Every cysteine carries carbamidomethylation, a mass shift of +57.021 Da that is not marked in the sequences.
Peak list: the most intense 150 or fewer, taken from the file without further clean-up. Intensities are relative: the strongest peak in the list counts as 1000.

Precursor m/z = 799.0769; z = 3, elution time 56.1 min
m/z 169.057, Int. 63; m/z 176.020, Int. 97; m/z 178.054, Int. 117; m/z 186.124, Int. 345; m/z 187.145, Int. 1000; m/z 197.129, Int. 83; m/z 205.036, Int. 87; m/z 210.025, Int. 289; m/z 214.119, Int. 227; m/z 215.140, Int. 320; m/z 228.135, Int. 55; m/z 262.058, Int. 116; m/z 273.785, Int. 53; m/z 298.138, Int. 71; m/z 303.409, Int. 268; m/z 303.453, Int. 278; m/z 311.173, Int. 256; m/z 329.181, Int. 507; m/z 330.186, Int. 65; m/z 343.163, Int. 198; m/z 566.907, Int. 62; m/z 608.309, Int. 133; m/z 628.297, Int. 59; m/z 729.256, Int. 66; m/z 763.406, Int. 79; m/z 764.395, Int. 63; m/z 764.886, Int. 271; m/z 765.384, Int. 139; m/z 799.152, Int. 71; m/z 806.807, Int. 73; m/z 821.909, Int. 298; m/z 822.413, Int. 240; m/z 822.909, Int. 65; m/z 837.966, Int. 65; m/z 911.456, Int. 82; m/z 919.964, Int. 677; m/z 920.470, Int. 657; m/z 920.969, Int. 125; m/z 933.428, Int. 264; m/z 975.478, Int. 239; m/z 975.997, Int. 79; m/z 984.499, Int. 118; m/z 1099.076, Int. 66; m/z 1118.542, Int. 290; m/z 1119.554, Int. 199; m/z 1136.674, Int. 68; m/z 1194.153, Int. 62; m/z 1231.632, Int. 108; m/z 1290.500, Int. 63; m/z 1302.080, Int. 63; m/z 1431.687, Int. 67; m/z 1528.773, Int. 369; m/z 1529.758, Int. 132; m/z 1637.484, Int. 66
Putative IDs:
* TINVEPVNPAEIGKSENDNNLK (90%)
Monoisotopic mass: 2394.2027 Da
Mass error: +2.6 ppm
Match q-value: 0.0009
Protein: RNA cytidine acetyltransferase (Dvir\GJ15181, B4MD85)
Taxon: Drosophila virilis
Residues whose order the peaks leave open: T1-I2, P6-V7, A10-E11, G13-K14, S15-K22
Peaks accounted for:
  186.124 GK internal
  187.145 a2
  197.129 b2-H2O
  214.119 NV internal
  215.140 b2
  228.135 IN internal
  298.138 PAE internal
  311.173 b3-H2O
  329.181 b3
  330.186 b3 isotope
  343.163 NVE internal
  608.309 PVNPAE internal
  764.886 y14++
  765.384 y14++ isotope
  821.909 y15++
  822.413 y15++ isotope
  822.909 y15++ 2nd isotope
  911.456 y17-NH3++
  919.964 y17++
  920.470 y17++ isotope
  920.969 y17++ 2nd isotope
  933.428 y8
  975.478 y18-H2O++
  984.499 y18++
  1118.542 y10
  1119.554 y10 isotope
  1231.632 y11
  1431.687 y13
  1528.773 y14

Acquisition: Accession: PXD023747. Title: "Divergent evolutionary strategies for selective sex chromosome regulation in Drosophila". The sample analysed here came from Drosophila virilis. The sample: treatment: FLAG-only control pull-down; extract: anti-FLAG affinity purification, on-bead tryptic digest. Enzymatic digestion was performed using trypsin. Acquisition details: instrument Q Exactive HF, fragmentation HCD.